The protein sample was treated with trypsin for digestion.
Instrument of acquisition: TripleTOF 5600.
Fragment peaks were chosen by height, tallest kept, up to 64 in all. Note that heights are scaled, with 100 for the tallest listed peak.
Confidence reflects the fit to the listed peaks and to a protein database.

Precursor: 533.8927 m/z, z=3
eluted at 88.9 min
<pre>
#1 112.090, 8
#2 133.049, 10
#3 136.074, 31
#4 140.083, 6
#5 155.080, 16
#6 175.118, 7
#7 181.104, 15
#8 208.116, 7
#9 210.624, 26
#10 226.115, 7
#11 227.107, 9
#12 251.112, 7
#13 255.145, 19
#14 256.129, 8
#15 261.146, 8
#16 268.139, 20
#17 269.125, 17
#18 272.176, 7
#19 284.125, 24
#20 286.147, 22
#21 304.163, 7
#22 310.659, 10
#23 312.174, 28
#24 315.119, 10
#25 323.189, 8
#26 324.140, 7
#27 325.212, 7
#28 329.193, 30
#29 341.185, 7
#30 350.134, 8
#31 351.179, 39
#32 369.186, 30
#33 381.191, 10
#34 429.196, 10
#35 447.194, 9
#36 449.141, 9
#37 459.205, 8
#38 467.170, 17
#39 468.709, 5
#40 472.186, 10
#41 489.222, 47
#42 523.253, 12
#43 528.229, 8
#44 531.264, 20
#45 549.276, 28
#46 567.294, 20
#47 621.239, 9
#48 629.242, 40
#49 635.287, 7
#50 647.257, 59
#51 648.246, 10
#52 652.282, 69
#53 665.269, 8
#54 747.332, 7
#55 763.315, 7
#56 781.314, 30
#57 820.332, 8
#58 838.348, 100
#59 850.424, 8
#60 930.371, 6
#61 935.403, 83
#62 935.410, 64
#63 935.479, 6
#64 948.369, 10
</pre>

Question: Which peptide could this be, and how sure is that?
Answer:
1) ERT[+79.9663]PTPGEYC[+57.0215]GPR (confidence 95%)

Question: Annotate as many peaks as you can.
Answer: 136.07 = Imm-Y, 155.08 = PG internal, 175.12 = y1, 255.15 = y2-NH3, 256.13 = TPG internal, 268.14 = b2-H2O, 269.13 = b2-NH3, 272.18 = y2, 284.13 = PGE internal, 286.15 = b2, 329.19 = y3, 350.13 = GEY internal, 369.19 = b3-H3PO4, 459.21 = y8-H2O 2+, 467.17 = b3, 489.22 = y4, 567.29 = b5-H3PO4, 647.26 = b5-H2O, 648.25 = b5-NH3, 652.28 = y5, 665.27 = b5, 763.32 = y6-H2O, 820.33 = y7-H2O, 838.35 = y7, 930.37 = b8-H2O, 935.40 = y8, 948.37 = b8

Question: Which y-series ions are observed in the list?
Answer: y1, y2, y3, y4, y5, y7 and y8.

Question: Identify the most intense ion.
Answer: At m/z 838.348 the ion is y7, which denotes the last 7 residues (GEYCGPR), charge 1+.